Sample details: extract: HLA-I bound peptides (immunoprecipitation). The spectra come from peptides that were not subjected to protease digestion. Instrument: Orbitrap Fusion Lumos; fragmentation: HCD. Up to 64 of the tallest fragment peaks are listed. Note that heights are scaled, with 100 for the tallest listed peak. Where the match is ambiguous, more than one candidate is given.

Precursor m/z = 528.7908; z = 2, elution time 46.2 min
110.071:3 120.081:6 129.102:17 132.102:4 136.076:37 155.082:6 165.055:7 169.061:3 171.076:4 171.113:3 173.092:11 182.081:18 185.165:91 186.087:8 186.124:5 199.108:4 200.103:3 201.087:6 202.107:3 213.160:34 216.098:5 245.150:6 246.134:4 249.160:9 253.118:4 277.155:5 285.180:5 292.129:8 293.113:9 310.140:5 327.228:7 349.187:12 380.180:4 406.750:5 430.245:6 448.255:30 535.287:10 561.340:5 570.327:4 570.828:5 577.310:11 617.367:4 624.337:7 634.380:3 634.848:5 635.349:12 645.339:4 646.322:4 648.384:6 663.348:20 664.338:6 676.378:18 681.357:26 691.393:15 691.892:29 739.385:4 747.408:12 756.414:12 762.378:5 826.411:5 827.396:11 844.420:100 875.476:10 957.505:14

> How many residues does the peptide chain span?
The peptide is 9 residues long.

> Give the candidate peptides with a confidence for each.
VLYGKVSQY
Reliability: very strong
Other contenders: n/a

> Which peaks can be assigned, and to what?
136.076 imm Y, 182.081 y1, 185.165 a2, 186.124 internal GK, 213.160 b2, 216.098 internal SQ, 249.160 internal LY-CO, 277.155 internal LY, 292.129 y2-H2O, 293.113 y2-NH3, 310.140 y2, 349.187 internal YGK, 448.255 internal YGKV, 561.340 b5, 624.337 y5, 663.348 y6-H2O, 681.357 y6, 826.411 y7-H2O, 827.396 y7-NH3, 844.420 y7, 957.505 y8

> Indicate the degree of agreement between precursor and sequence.
A theoretical m/z of 528.7898 puts the error at +1.8 ppm.